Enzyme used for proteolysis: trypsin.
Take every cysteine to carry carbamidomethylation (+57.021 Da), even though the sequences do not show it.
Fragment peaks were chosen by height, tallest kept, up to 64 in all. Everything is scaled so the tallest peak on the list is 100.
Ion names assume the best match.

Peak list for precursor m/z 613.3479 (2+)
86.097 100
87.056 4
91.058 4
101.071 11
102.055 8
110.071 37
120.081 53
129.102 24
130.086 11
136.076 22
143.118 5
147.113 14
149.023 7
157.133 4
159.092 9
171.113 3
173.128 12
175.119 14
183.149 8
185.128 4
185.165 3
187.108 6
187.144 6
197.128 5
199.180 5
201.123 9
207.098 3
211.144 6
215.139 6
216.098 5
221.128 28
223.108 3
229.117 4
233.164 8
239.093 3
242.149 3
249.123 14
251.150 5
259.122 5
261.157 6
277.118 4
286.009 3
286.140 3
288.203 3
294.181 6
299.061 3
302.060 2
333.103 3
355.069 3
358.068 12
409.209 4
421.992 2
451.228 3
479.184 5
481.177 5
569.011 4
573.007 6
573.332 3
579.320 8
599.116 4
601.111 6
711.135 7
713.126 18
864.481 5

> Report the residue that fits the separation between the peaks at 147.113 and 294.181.
The peaks are 147.068 apart, matching phenylalanine (F) with residue mass 147.068.

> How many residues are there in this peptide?
It contains 11 residues.

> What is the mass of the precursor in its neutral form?
It is 1224.681 Da, since (m/z − 1.00728) × 2 gives that value.

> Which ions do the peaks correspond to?
147.11: y(1) +K | 294.18: y(2) +F | 409.21: y(3) +D | 579.32: y(5) +GI | 864.48: y(8) +ATI | 249.12: b(2) +TF | 129.10: y(1)-H2O | 130.09: y(1)-NH3 | 221.13: a(2) | 286.14: GID internal | 86.10: immonium L/I | 120.08: immonium F

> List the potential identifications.
TFIATIGIDFK
Match probability: 0.99

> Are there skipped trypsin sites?
Count: 0.

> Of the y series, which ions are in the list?
y1, y2, y3, y5 and y8.

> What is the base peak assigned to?
You are looking at immonium L/I at m/z 86.097, which corresponds to the immonium ion of leucine or isoleucine.